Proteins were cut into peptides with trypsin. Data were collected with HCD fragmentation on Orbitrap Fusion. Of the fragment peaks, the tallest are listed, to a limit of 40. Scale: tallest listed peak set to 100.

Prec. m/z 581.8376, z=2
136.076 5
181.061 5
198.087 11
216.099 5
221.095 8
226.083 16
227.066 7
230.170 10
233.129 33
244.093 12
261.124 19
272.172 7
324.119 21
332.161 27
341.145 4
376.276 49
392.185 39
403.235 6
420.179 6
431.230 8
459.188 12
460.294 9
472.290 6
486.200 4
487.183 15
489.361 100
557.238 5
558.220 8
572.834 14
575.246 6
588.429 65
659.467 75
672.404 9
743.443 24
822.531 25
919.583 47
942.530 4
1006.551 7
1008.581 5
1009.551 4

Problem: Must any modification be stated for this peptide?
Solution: Yes, the peptide is modified: a TMT 6/10/11-plex tag on K8.

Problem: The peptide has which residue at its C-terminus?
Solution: K = lysine.

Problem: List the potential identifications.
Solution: QDPYAVLK(+229.16) - 0.99

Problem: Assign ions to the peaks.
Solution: 489.361: y2, 659.467: y4, 588.429: y3, 376.276: y1, 919.583: y6, 233.129: internal PY-CO, 332.161: internal PYA, 822.531: y5, 324.119: b3-NH3, 261.124: internal PY, 226.083: b2-H2O, 487.183: b4-NH3, 572.834: precursor-H2O^2, 244.093: b2, 230.170: cleaved tag, 460.294: y6^2, 558.220: b5-NH3, 431.230: internal PYAV, 227.066: b2-NH3, 575.246: b5, 136.076: imm Y, 216.099: a2, 557.238: b5-H2O, 341.145: b3, 486.200: b4-H2O

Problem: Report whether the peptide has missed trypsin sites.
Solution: There are none.

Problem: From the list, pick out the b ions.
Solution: b2, b3 and b5.

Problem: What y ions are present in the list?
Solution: y1, y2, y3, y4, y5 and y6.